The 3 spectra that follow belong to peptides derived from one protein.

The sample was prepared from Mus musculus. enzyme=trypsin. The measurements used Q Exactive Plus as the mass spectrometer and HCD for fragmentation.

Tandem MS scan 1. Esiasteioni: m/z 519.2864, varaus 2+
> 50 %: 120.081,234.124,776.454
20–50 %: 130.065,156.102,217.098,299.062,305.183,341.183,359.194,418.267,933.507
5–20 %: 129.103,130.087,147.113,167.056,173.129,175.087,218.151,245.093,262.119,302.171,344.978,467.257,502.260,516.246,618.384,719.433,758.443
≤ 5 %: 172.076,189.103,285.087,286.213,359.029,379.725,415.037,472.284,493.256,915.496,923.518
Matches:
  NFGTK[Lactyl]ISAK (good)
Labelled peaks: y1 at 147.113, y2 at 218.151, y3 at 305.183, y4 at 418.267, y5 at 618.384, y6 at 719.433, y7 at 776.454, y8 at 923.518, b2 at 262.119, y1-H2O at 129.103, y1-NH3 at 130.087, y7-H2O at 758.443, y7-H2O^2 at 379.725, b2-NH3 at 245.093, a2 at 234.124, internal-TK[Lactyl] at 302.171, internal-GTK[Lactyl]-H2O at 341.183, internal-GTK[Lactyl] at 359.194, F immonium at 120.081

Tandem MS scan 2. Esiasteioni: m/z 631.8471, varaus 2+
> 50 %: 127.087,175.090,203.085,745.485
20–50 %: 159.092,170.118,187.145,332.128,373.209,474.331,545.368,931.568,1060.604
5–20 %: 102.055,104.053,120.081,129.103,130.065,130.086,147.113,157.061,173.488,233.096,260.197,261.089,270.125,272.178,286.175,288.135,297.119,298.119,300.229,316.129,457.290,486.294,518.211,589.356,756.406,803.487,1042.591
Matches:
  AMEWISAK[hydroxyisobutyryl]LK (good)
Labelled peaks: y1 at 147.113, y2 at 260.197, y3 at 474.331, y4 at 545.368, y6 at 745.485, y7 at 931.568, y8 at 1060.604, b2 at 203.085, b3 at 332.128, b4 at 518.211, y1-H2O at 129.103, y1-NH3 at 130.086, y8-H2O at 1042.591, a2 at 175.090, internal-ME-CO at 233.096, internal-ME at 261.089, internal-AK[hydroxyisobutyryl] at 286.175, internal-EW-CO at 288.135, internal-EW-H2O at 298.119, internal-EW at 316.129, internal-SAK[hydroxyisobutyryl] at 373.209, internal-ISAK[hydroxyisobutyryl] at 486.294, E immonium at 102.055, M immonium at 104.053, W immonium at 159.092

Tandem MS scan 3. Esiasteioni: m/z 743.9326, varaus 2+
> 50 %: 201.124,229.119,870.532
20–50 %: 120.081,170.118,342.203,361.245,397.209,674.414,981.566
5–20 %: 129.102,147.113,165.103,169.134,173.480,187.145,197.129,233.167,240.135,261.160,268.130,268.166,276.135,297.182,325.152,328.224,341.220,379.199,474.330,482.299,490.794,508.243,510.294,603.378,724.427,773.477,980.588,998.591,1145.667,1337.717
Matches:
  DLLFQPVAELK[hydroxyisobutyryl]K (good)
Labelled peaks: y1 at 147.113, y2 at 361.245, y3 at 474.330, y4 at 603.378, y5 at 674.414, y6 at 773.477, y7 at 870.532, y8 at 998.591, y9 at 1145.667, b2 at 229.119, b3 at 342.203, y1-H2O at 129.102, y8-H2O at 980.588, y8-NH3 at 981.566, y8-H2O^2 at 490.794, a2 at 201.124, internal-PV-CO at 169.134, internal-PV at 197.129, internal-LF-CO at 233.167, internal-LF at 261.160, internal-PVA at 268.166, internal-FQ at 276.135, internal-LK[hydroxyisobutyryl] at 328.224, internal-PVAE at 397.209, internal-PVAEL at 510.294, internal-PVAELK[hydroxyisobutyryl] at 724.427, F immonium at 120.081

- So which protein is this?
  ATP-dependent 6-phosphofructokinase, platelet type (Pfkp, Q9WUA3).

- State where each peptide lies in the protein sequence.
  NFGTKISAK (683-691), AMEWISAKLK (692-701), DLLFQPVAELKK (725-736).

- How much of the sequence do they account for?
  Covered: 31 of 784 residues = 4%.